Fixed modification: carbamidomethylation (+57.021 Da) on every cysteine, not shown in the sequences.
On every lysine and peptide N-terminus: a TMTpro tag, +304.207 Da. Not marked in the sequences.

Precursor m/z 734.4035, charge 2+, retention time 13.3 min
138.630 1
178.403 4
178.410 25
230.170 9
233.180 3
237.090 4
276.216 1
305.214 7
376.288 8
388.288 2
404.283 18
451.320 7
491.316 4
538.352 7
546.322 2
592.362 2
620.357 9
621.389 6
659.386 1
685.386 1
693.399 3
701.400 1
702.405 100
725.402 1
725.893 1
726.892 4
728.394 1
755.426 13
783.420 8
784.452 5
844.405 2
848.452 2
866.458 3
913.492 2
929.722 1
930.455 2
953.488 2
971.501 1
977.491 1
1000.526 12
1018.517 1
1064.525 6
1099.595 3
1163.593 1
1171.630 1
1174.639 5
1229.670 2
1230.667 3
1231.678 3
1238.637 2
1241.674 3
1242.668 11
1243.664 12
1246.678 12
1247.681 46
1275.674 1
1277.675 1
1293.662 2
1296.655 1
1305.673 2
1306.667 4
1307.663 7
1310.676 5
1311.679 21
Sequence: VSEYM[+15.9949]SK (almost certain, 99%)
Elemental formula: C52[13C]14H108N10[15N]4O20S
Precursor mass error: -0.8 ppm
Intensity explained: 51%
Peak assignments:
* 451.32 = y1
* 538.35 = y2
* 685.39 = y3
* 848.45 = y4
* 977.49 = y5
* 1064.53 = y6
* 404.28 = b1
* 491.32 = b2
* 620.36 = b3
* 783.42 = b4
* 930.46 = b5
* 621.39 = y3-CH4SO
* 784.45 = y4-CH4SO
* 913.49 = y5-CH4SO
* 1000.53 = y6-CH4SO
* 866.46 = b5-CH4SO
* 953.49 = b6-CH4SO
* 376.29 = a1
* 592.36 = a3
* 755.43 = a4
* 702.41 = p-CH4SO++
* 725.40 = p-H2O++
* 725.89 = p-NH3++
* 305.21 = whole tag

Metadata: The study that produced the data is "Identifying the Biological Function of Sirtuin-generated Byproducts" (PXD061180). Sample source (organism): Homo sapiens. Sample details: strain: HCT116; material: cell lysate; extract: soluble fraction after 48-58 °C heat gradient; multiplexed treatments: water control, O-acetyl-ADP-ribose, ADP-ribose, nicotinamide, NAD, AMP (1 mM each). Protease for the digest: trypsin. Recorded with HCD fragmentation (instrument: Orbitrap Fusion Lumos).